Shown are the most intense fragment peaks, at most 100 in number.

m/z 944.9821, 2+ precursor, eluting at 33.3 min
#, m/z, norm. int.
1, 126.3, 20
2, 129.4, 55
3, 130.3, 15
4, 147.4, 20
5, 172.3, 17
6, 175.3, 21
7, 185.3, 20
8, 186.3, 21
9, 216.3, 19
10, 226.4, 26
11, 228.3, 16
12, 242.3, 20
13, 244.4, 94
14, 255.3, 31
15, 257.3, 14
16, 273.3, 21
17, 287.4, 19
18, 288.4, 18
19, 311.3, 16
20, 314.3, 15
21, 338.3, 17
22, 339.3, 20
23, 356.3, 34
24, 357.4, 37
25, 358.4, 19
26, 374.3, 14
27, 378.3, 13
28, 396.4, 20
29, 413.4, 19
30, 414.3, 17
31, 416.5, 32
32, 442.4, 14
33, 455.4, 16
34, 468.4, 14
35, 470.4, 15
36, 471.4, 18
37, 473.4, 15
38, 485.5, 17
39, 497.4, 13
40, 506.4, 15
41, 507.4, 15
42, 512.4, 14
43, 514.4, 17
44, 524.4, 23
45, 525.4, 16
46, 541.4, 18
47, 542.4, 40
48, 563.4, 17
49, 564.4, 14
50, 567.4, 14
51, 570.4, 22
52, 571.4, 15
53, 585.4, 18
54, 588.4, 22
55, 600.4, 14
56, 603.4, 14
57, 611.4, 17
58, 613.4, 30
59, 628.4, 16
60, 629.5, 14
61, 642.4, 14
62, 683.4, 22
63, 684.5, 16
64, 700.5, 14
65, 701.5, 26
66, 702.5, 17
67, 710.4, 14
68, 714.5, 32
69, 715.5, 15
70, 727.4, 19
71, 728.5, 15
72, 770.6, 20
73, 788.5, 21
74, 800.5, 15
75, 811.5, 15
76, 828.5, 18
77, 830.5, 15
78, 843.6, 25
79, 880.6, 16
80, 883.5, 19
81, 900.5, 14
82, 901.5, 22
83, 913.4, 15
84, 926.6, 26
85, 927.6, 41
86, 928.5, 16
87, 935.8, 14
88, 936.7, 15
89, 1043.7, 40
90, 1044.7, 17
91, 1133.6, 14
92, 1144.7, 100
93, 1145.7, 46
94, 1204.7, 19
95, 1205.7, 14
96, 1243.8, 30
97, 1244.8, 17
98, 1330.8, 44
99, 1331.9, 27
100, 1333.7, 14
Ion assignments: 172.3 is b2 | 244.4 is y2 | 255.3 is b3-18 | 273.3 is b3 | 339.3 is y3-18 | 356.3 is b4-18 | 357.4 is y3 | 374.3 is b4 | 413.4 is b5-18 | 468.4 is y4-17 | 485.5 is y4 | 524.4 is y5-18 | 541.4 is b6-18 | 542.4 is y5 | 613.4 is y6 | 628.4 is b7-18 | 714.5 is y7 | 715.5 is y7 M+1 | 727.4 is b8-18 | 828.5 is b9-18 | 843.6 is y8 | 926.6 is y9-18 | 927.6 is b10-18 or y9-17 | 1043.7 is y10 | 1044.7 is y10 M+1 | 1144.7 is y11 | 1145.7 is y11 M+1 | 1243.8 is y12 | 1244.8 is y12 M+1 | 1330.8 is y13 | 1331.9 is y13 M+1
First choice: NGTTGQSVTVTETAGQIPK
Match confidence: 0.99
Modified residues: none
Formula: C78H133N23O31
Monoisotopic mass: 1887.9538 Da
Error: -2.2 ppm
Intensity explained: 44%
Bond coverage: 14 of 18
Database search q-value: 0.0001
Observed mass: 1887.950 Da

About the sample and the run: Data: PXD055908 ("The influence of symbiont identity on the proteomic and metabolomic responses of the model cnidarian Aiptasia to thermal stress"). In terms of species, the sample is from Exaiptasia diaphana. The sample: material: host tissue fraction (symbionts removed). Proteolysis: trypsin. Instrument: Orbitrap Fusion Lumos, HCD. Fragment masses are of low resolution, good to about 0.5 m/z.